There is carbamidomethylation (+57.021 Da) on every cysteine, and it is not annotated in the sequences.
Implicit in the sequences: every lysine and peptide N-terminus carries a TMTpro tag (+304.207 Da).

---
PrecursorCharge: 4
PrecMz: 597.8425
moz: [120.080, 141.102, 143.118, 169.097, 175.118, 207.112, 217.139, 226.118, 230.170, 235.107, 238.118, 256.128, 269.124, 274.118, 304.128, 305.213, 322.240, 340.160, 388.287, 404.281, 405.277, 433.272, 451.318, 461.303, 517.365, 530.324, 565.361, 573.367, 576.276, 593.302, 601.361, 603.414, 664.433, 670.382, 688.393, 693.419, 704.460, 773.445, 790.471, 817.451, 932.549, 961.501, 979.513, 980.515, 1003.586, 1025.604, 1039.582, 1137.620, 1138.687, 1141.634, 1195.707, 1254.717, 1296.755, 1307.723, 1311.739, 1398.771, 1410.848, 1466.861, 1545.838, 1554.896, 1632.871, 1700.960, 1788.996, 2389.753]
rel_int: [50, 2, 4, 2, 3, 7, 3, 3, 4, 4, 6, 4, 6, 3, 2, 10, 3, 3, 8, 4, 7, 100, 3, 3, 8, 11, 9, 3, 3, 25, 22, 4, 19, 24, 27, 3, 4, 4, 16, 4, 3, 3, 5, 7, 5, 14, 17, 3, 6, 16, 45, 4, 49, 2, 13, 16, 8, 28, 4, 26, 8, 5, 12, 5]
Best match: QPASFSGITGIKPTYGR [99%]
Modifications: only the fixed ones
Molecular formula: C96[13C]14H176N24[15N]4O30
Monoisotopic mass: 2387.3458 Da
Error: -2.1 ppm
Matched intensity: 65%
Labelled peaks: 120.080 [imm(F)], 141.102 [internal PA-CO], 169.097 [internal PA], 175.118 [y1], 207.112 [internal SF-CO], 235.107 [internal SF], 238.118 [internal PAS-H2O], 256.128 [internal PAS], 305.213 [cleaved tag], 405.277 [a1], 433.272 [b1], 530.324 [b2], 573.367 [a3], 576.276 [y5-NH3], 593.302 [y5], 601.361 [b3], 603.414 [internal GIK], 670.382 [b4-H2O], 688.393 [b4], 704.460 [internal TGIK], 817.451 [b5-H2O], 961.501 [b7-H2O], 979.513 [b7], 1025.604 [y6], 1138.687 [y7], 1195.707 [y8], 1296.755 [y9], 1466.861 [y11], 1700.960 [y13]

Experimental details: The proteins had been digested by trypsin. Data acquired on Orbitrap Exploris 480. Fragments with a clear isotope pattern were recalculated as singly charged ions.